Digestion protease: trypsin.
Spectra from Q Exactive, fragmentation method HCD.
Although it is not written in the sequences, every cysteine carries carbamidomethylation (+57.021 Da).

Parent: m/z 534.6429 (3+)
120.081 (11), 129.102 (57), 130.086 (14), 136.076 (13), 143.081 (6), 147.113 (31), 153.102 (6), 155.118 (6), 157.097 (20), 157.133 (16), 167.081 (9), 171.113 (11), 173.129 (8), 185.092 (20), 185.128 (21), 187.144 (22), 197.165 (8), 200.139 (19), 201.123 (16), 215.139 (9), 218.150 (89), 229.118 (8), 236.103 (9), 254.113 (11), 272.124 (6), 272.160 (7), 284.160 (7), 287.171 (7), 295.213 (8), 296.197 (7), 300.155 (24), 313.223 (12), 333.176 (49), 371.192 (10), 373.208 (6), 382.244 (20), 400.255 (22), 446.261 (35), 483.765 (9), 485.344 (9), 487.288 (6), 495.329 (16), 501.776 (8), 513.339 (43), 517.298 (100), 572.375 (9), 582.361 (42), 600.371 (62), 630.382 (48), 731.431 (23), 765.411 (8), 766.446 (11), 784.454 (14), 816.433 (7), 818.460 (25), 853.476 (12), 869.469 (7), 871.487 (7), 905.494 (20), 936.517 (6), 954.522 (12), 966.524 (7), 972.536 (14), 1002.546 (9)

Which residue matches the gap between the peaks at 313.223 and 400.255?
Subtraction gives 87.032, which matches the residue mass of serine (S) (87.032).

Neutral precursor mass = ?
First m/z − 1.00728, then × 3: 1600.907 Da.

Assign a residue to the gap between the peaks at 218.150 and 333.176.
The gap comes to 115.026. The residue that fits is aspartate (D), residue mass 115.027.

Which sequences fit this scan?
KALSISPSSTLAIDAK, 99%

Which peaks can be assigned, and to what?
[(517.298, "y5"), (218.150, "y2"), (600.371, "b6"), (129.102, "y1-H2O"), (333.176, "y3"), (630.382, "y6"), (513.339, "b5"), (582.361, "b6-H2O"), (446.261, "y4"), (147.113, "y1"), (818.460, "y8"), (300.155, "internal AID"), (731.431, "y7"), (400.255, "b4"), (187.144, "internal TL-CO"), (185.128, "internal AL"), (905.494, "y9"), (185.092, "internal SP"), (382.244, "b4-H2O"), (157.097, "internal SP-CO"), (200.139, "b2"), (157.133, "internal AL-CO"), (495.329, "b5-H2O"), (201.123, "y2-NH3"), (784.454, "b8"), (130.086, "y1-NH3"), (972.536, "b10"), (954.522, "b10-H2O"), (313.223, "b3"), (853.476, "b9-H2O"), (766.446, "b8-H2O"), (254.113, "internal SPS-H2O"), (371.192, "internal AIDA"), (485.344, "a5"), (572.375, "a6"), (167.081, "internal SP-H2O"), (1002.546, "y10"), (215.139, "internal TL"), (295.213, "b3-H2O"), (229.118, "internal ID"), (501.776, "y10^2+"), (296.197, "b3-NH3"), (272.160, "internal ALS"), (871.487, "b9"), (373.208, "internal STLA"), (272.124, "internal SPS")]